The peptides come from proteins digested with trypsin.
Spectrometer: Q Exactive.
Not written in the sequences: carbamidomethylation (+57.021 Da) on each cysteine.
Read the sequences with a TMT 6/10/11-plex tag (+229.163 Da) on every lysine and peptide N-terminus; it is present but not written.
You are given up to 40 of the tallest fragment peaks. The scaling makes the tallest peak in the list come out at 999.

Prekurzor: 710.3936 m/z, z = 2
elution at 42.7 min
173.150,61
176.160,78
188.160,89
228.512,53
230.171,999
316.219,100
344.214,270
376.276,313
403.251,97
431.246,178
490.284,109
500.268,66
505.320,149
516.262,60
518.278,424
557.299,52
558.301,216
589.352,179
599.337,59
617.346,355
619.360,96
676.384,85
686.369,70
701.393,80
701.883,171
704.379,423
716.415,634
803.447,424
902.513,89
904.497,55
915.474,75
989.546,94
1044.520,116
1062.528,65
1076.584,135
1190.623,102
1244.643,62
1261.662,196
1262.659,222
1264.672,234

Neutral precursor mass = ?
1418.773 Da, found by subtracting 1.00728 from the m/z and multiplying the difference by 2.

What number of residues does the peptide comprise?
9 residues long.

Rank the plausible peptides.
* NSSVSPNEK (99%)

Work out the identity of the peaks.
230.17 cleaved tag | 316.22 a1 | 344.21 b1 | 376.28 y1 | 403.25 a2 | 431.25 b2 | 490.28 a3 | 500.27 b3-H2O | 505.32 y2 | 518.28 b3 | 589.35 a4 | 599.34 b4-H2O | 617.35 b4 | 619.36 y3 | 676.38 a5 | 686.37 b5-H2O | 701.39 precursor-H2O++ | 701.88 precursor-NH3++ | 704.38 b5 | 716.42 y4 | 803.45 y5 | 902.51 y6 | 915.47 b7 | 989.55 y7 | 1044.52 b8 | 1076.58 y8